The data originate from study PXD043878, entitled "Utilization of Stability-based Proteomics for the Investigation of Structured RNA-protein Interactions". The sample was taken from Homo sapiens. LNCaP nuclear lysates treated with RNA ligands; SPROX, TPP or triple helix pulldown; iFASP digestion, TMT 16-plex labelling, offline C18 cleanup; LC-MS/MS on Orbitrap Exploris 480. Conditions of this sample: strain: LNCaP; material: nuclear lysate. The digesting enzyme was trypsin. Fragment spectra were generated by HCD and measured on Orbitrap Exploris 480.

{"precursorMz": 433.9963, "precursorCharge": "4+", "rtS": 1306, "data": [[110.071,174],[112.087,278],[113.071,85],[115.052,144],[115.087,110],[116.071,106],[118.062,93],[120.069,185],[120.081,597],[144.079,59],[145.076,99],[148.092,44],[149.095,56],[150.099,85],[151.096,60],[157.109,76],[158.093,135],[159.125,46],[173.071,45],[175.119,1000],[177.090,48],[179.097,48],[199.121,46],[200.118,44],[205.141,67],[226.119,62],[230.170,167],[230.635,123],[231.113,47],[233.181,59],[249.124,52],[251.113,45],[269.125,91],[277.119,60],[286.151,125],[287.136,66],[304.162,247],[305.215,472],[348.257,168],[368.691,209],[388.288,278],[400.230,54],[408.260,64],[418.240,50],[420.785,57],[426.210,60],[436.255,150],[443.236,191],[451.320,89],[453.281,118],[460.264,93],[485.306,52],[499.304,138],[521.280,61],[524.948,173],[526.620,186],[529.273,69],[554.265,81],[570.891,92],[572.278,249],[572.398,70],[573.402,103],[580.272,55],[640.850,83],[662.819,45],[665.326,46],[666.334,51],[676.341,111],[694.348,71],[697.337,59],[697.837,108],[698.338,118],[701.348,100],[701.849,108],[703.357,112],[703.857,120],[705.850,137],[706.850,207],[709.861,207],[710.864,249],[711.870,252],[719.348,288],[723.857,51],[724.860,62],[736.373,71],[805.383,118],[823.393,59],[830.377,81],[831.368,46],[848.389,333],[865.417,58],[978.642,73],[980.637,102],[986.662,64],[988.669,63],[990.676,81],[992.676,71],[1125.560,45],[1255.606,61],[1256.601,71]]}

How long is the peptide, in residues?
Residues: 8.

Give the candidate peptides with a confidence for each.
(tmtpro)-MK(tmtpro)EFERER
Match probability: 0.99

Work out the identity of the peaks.
112.09 [Imm-R-NH3], 120.08 [Imm-F], 157.11 [y1-H2O], 158.09 [y1-NH3], 175.12 [y1], 230.64 [y3^2], 286.15 [y2-H2O], 287.14 [y2-NH3], 304.16 [y2], 305.22 [tag ion], 368.69 [y5^2], 408.26 [a1], 436.26 [b1], 443.24 [y3-NH3], 460.26 [y3], 499.30 [b3^2], 572.28 [y4-NH3], 640.85 [y7-NH3^2], 719.35 [y5-NH3], 736.37 [y5], 848.39 [y6-NH3], 865.42 [y6]

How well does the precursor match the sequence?
m/z calculated: 433.9970. Resulting error: -1.5 ppm.

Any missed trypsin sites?
Cleavage did not occur after K2 and R6; the total is 2.

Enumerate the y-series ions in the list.
y1, y2, y3, y5 and y6.

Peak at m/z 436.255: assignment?
For m/z 436.255, the assignment is b1: the first residue (M), charge 1+.